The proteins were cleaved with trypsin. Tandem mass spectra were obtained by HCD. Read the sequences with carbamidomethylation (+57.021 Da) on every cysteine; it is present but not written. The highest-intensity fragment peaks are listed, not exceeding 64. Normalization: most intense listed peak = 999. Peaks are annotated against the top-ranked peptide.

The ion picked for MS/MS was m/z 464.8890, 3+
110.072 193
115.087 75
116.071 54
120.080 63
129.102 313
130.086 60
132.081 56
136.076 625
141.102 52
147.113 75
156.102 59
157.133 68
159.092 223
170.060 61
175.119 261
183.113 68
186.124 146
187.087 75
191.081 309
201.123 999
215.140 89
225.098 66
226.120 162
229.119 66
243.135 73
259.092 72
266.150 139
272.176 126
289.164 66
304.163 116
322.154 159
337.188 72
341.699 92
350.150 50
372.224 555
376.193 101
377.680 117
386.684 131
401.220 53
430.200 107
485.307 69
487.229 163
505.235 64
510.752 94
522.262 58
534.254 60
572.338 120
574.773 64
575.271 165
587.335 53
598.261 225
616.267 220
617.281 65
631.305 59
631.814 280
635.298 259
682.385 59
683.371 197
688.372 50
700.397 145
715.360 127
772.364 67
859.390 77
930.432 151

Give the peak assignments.
136.076: imm(Y), 175.119: y1+, 635.298: y5+, 159.092: imm(W), 110.072: imm(H), 322.154: a2+, 930.432: y8+, 386.684: y6++, 377.680: y6-H2O++, 304.163: y2+, 859.390: y7+, 772.364: y6+, 617.281: y5-H2O+, 534.254: y4+, 522.262: y9++, 350.150: b2+

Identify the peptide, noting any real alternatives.
YWIASHTTEER
P(correct): 99%

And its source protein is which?
Complement C4-A (C4A, P0C0L4), residues 1315 to 1325 (not unique: other genes encoding it, 1).

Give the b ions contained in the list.
b2.

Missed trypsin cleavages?
The peptide contains none.